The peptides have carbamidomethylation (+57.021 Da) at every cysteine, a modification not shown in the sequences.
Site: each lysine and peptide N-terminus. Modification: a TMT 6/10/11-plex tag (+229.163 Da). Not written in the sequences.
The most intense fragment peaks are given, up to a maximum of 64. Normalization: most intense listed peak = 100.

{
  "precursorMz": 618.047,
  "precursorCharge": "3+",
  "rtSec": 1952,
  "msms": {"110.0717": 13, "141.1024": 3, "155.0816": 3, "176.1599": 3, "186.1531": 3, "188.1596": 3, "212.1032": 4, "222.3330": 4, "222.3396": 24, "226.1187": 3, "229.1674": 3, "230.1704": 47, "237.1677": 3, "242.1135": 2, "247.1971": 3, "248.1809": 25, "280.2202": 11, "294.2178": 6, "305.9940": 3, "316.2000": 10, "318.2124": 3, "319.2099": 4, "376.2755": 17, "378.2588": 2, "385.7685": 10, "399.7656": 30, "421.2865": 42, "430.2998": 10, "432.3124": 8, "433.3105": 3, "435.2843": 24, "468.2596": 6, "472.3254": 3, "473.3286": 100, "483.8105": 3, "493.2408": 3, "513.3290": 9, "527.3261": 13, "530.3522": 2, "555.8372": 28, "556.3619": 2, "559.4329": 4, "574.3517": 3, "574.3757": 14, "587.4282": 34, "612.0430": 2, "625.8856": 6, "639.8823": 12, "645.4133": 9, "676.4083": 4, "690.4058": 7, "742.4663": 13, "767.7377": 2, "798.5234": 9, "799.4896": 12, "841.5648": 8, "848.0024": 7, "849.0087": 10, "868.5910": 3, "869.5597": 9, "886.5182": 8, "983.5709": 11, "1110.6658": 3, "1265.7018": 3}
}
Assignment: KPNAPSGPATPK
Match probability: 0.99
Lower-ranked matches: -
Molecular formula: C75[13C]12H145N18[15N]3O22
Theoretical neutral mass: 1851.1187 Da
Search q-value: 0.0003
Organism: Mus musculus
Residues whose order the peaks leave open: P2-N3
Fragment assignments:
- 473.3286: y2
- 230.1704: tag ion
- 587.4282: b1
- 399.7656: b3^2+
- 555.8372: b7^2+
- 435.2843: b4^2+
- 376.2755: y1
- 574.3757: y3
- 527.3261: b6^2+
- 742.4663: y5
- 799.4896: y6
- 639.8823: b9^2+
- 983.5709: y8
- 869.5597: b4
- 645.4133: y4
- 798.5234: b3
- 841.5648: a4
- 886.5182: y7
- 690.4058: b10^2+
- 294.2178: b1^2+
- 559.4329: a1
- 212.1032: int PN
- 1110.6658: b7
- 1265.7018: y11
- 155.0816: int GP
- 483.8105: b5^2+
- 226.1187: int GPA
- 237.1677: y2^2+
- 242.1135: int PSG
- 612.0430: parent-H2O^3+
- 556.3619: y3-H2O

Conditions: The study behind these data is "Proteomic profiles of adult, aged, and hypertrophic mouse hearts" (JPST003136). The specimen is from Mus musculus. The sample: strain: C57BL/6J; material: heart left ventricle. Proteolytic enzyme: trypsin. Recorded with HCD fragmentation (instrument: Q Exactive).